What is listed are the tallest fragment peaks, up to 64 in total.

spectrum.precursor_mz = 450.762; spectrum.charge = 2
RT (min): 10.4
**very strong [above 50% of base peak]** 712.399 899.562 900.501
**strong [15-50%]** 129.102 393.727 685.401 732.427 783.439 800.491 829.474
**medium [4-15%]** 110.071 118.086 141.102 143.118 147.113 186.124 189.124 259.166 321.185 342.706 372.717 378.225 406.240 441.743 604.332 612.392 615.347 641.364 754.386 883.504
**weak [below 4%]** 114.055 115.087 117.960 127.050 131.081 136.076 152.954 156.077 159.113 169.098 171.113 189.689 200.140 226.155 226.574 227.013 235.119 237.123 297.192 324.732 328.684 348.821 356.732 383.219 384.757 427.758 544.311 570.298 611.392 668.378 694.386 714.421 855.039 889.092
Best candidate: APKKSEAAV
Confidence in the match: almost certain
Monoisotopic mass: 899.5076 Da
Intensity explained: 36%
Bonds covered: 6 of 8
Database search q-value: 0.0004
Marked peaks: 118.086 [y1]; 189.124 [y2]; 604.332 [y6]; 732.427 [y7]; 829.474 [y8]; 169.098 [b2]; 297.192 [b3]; 641.364 [b6]; 321.185 [b6^2]; 712.399 [b7]; 783.439 [b8]; 171.113 [y2-H2O]; 714.421 [y7-H2O]; 406.240 [y8-H2O^2]; 694.386 [b7-H2O]; 383.219 [b8-H2O^2]; 141.102 [a2]

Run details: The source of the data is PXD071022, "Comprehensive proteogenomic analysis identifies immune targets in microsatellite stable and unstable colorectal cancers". The analysed material came from Homo sapiens. A protease was not used on the sample before the peptides were measured. MS used: Orbitrap Ascend.